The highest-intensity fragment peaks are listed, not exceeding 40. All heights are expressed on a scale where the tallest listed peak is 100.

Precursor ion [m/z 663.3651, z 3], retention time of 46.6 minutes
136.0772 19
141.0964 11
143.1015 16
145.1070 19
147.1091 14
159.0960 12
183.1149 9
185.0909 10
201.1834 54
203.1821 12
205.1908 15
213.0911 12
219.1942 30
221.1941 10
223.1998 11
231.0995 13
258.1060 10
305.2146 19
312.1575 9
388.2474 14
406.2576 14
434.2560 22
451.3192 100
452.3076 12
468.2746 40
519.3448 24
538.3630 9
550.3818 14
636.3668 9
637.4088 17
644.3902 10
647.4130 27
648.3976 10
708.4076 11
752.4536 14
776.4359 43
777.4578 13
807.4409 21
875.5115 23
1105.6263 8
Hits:
1) [iTRAQ8plex]-TLQEVTEMDSVK[iTRAQ8plex], probability 0.99
Calculated mass: 1987.0757 Da | Cleavages seen: 10 of 11 | Source protein: Epiplakin (EPPK1, P58107) | Species: Homo sapiens | Stretches of unproven order: T6-E7
Labelled peaks:
451.3192,y1
776.4359,b4
647.4130,b3
519.3448,b2
875.5115,b5
305.2146,whole tag
637.4088,y3
752.4536,y4
550.3818,y2
406.2576,b1
1105.6263,b7

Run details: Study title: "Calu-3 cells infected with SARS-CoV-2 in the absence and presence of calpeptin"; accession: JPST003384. This sample is of Homo sapiens origin. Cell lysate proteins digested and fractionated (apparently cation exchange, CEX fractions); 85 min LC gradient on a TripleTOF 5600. Sample details: strain: Calu-3; material: cells. Proteolytic enzyme: trypsin. Source instrument: TripleTOF 5600.